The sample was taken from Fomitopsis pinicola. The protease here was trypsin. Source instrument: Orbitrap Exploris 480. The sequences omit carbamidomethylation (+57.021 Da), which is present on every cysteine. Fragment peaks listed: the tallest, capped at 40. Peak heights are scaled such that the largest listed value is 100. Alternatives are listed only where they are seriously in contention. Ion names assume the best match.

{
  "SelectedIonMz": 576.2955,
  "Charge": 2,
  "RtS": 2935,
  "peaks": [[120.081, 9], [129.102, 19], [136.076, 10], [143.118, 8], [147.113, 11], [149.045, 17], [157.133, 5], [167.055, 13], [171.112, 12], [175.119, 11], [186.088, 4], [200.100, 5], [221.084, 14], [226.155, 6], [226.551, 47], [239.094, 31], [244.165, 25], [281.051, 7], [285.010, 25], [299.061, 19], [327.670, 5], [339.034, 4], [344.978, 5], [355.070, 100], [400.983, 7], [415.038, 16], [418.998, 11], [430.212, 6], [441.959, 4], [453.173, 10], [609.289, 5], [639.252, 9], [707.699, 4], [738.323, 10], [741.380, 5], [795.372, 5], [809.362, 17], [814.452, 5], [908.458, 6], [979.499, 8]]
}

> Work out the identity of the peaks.
y1	147.113
y2	244.165
y7	814.452
b4	453.173
b5	639.252
b6	738.323
b7	809.362
y1-H2O	129.102
y2-H2O	226.155

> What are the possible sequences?
[+42.0106]-SAHDWVAVPK 99%

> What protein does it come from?
DUF6699 domain-containing protein (DAEQUDRAFT_286869, A0A165TWB5, Daedalea quercina), residues 2 to 11 (other genes whose proteins hold it: 1).

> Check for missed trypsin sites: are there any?
Zero.